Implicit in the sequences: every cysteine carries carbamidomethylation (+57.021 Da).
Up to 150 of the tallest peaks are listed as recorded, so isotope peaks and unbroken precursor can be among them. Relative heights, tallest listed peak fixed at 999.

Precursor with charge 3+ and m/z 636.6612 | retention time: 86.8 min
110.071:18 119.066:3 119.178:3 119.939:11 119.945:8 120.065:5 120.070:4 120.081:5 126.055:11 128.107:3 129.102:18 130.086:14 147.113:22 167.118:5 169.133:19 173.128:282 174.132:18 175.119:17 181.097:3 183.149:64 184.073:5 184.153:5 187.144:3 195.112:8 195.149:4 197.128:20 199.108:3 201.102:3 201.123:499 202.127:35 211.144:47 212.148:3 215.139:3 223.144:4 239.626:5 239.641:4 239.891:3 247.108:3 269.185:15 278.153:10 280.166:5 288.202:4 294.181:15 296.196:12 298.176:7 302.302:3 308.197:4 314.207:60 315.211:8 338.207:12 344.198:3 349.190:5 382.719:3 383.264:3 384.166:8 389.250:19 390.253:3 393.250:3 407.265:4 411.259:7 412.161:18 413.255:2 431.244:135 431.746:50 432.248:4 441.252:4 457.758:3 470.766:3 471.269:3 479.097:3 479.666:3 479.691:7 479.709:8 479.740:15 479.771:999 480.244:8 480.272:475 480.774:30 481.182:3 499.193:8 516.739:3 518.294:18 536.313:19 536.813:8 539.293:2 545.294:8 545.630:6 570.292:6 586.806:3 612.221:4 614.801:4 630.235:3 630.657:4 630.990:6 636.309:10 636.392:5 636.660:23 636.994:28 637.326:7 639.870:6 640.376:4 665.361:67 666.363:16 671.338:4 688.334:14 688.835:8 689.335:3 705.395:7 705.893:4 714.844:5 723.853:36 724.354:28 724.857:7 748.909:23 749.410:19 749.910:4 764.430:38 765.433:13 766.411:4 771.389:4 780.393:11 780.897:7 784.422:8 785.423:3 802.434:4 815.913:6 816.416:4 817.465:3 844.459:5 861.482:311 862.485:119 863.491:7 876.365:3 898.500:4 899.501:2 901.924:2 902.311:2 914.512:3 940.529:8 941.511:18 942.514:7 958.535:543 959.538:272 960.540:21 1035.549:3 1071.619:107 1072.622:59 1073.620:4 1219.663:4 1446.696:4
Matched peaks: 723.853 = b12++; 724.354 = b12++ M+1; 636.994 = precursor+++ M+1; 748.909 = y13++; 636.660 = precursor+++; 147.113 = y1; 749.410 = y13++ M+1; 412.161 = b3; 129.102 = y1-H2O; 110.071 = imm. H; 688.334 = b11++; 130.086 = y1-NH3; 780.393 = b13++; 278.153 = y2; 545.294 = y14+++; 688.835 = b11++ M+1; 499.193 = b4; 384.166 = a3; 780.897 = b13++ M+1; 705.395 = y12++; 637.326 = precursor+++ M+2; 724.857 = b12++ M+2; 630.990 = precursor-NH3+++; 639.870 = y11++; 545.630 = y14+++ M+1; 815.913 = b14++; 349.190 = y3; 120.081 = imm. F; 714.844 = b12-H2O++; 749.910 = y13++ M+2; 816.416 = b14++ M+1; 1446.696 = b12; 771.389 = b13-H2O++; 705.893 = y12++ M+1; 614.801 = b10++; 630.657 = precursor-H2O+++; 640.376 = y11++ M+1; 612.221 = b5-H2O; 516.739 = b8++; 630.235 = b5; 247.108 = a2; 876.365 = b7; 481.182 = b4-H2O; 689.335 = b11++ M+2
Best candidate: [Gln->pyro-Glu]-QYHSMFVRPVFALAMK
Est. probability: 90%
Elemental formula: C90H134N22O20S2
Monoisotopic mass: 1906.9586 Da
Mass error: +1.7 ppm
Intensity explained: 8%
Bond coverage: 12 of 15
Protein match: Probable het-c2 protein (A0A0F7SK21)
Organism: Phaffia rhodozyma
Measured neutral mass: 1906.962 Da
Probable co-eluting peptide: TVLPPVFETLR/2 at m/z 636.37, with 175.119 = y1; 201.123 = b2; 288.202 = y2; 314.207 = b3; 389.250 = y3; 411.259 = b4; 518.294 = y4; 665.361 = y5; 764.430 = y6; 861.482 = y7; 958.535 = y8; 1071.619 = y9

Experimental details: The origin of the sample is Phaffia rhodozyma. Proteins were extracted from 12 h cultures in urea buffer, alkylated with iodoacetamide, digested with trypsin and desalted on C18. K-ε-GG peptides were enriched by antibody. Analysis used nanoLC C18 on a Q Exactive HF-X in positive mode, DDA top20 with HCD. The digest was prepared with trypsin. Peptides were fragmented with HCD and the spectra were recorded on Q Exactive HF-X.